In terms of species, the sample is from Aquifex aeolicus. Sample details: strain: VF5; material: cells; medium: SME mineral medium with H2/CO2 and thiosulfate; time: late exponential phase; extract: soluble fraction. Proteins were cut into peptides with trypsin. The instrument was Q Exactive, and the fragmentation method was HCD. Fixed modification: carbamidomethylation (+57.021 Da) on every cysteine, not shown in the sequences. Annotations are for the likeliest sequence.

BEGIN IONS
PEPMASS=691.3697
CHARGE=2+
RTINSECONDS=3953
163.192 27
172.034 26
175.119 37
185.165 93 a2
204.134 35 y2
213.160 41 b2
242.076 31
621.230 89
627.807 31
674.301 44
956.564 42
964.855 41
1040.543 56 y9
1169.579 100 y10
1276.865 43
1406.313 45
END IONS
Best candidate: VLETLQLHEDGK - 0.90
Calculated mass: 1380.7249 Da; Matched intensity: 42%; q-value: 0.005; Source protein: Uncharacterized protein (aq_1630, O67552); Organism: Aquifex aeolicus; Residues the ladder does not order: V1-L2, T4-D10, G11-K12